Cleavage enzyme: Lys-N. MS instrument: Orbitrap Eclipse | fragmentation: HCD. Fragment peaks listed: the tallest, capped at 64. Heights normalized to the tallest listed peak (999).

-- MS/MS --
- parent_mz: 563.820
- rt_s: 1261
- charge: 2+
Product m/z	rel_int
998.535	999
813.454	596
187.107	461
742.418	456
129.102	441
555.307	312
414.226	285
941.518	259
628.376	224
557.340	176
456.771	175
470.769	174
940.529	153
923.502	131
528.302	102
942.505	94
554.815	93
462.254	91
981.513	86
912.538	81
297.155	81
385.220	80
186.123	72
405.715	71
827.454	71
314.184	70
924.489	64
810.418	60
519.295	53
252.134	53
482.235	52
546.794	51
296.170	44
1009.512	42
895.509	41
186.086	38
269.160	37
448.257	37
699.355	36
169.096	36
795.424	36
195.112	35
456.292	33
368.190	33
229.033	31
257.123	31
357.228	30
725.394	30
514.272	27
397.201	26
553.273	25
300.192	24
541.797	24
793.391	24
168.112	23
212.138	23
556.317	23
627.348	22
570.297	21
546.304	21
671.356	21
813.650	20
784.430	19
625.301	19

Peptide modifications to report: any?
No reportable modification.

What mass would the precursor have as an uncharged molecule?
Take the m/z, subtract 1.00728, multiply what remains by 2, and you get 1125.625 Da.

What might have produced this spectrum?
KGQANATRIPA - high, 99%

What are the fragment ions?
187.11 = y2, 300.19 = y3, 456.29 = y4, 557.34 = y5, 628.38 = y6, 742.42 = y7, 813.45 = y8, 941.52 = y9, 998.54 = y10, 186.12 = b2, 314.18 = b3, 385.22 = b4, 570.30 = b6, 827.45 = b8, 414.23 = b8^2, 940.53 = b9, 470.77 = b9^2, 519.30 = b10^2, 725.39 = y7-NH3, 924.49 = y9-NH3, 981.51 = y10-NH3, 168.11 = b2-H2O, 169.10 = b2-NH3, 296.17 = b3-H2O, 297.16 = b3-NH3, 368.19 = b4-NH3, 482.24 = b5-NH3, 553.27 = b6-NH3, 810.42 = b8-NH3, 405.72 = b8-NH3^2, 923.50 = b9-NH3, 462.25 = b9-NH3^2, 912.54 = a9, 554.82 = parent-H2O^2, 555.31 = parent-NH3^2, 186.09 = internal-GQ, 257.12 = internal-GQA

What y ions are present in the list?
y2, y3, y4, y5, y6, y7, y8, y9 and y10.

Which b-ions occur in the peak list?
b2, b3, b4, b6, b8, b9 and b10.

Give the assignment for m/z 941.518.
Identity of m/z 941.518: y9 - the last 9 residues (QANATRIPA), charge 1+.